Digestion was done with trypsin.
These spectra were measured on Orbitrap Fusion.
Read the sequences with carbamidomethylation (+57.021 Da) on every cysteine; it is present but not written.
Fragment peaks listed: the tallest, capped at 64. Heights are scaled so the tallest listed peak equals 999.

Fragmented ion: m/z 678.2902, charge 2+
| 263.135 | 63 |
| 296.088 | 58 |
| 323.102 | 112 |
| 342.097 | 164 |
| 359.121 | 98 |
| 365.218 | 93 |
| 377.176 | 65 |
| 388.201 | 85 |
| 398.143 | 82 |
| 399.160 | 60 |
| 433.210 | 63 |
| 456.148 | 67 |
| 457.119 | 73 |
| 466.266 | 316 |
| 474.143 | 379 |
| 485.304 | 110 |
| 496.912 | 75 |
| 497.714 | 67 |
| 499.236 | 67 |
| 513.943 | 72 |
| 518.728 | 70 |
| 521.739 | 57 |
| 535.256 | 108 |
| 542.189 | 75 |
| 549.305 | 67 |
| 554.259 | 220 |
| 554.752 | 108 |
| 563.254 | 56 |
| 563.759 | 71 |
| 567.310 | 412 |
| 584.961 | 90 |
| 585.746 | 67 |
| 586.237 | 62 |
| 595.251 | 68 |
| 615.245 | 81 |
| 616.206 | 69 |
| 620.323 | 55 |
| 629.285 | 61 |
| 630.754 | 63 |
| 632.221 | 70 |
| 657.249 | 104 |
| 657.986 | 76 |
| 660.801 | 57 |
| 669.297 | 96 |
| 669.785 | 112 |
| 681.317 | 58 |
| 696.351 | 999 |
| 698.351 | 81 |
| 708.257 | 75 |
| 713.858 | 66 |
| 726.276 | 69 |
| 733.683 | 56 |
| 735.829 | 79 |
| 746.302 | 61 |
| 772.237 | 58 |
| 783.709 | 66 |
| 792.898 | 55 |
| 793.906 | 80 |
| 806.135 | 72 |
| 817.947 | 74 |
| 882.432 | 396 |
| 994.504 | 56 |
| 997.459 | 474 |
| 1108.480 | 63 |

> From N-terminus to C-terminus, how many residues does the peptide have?
Peptide length = 11 residues.

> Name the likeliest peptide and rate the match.
DDQDWETTFAK [firm, 99%]

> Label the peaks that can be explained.
b3-NH3 at 342.097; b3 at 359.121; y3 at 365.218; y7-NH3²⁺ at 433.210; b4-NH3 at 457.119; y4 at 466.266; b4 at 474.143; y8²⁺ at 499.236; y5-H2O at 549.305; y9-H2O²⁺ at 554.259; y9-NH3²⁺ at 554.752; y9²⁺ at 563.254; y9²⁺ iso1 at 563.759; y5 at 567.310; parent-H2O²⁺ at 669.297; parent-NH3²⁺ at 669.785; y6 at 696.351; b6-NH3 at 772.237; y7 at 882.432; y8 at 997.459; y9-NH3 at 1108.480

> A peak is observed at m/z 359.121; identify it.
The m/z 359.121 peak is b3, meaning the first 3 residues (DDQ), charge 1+.

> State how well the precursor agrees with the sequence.
m/z (calc) = 678.2911; error = -1.4 ppm.

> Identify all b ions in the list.
b3 and b4.

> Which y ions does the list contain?
y3, y4, y5, y6, y7, y8 and y9.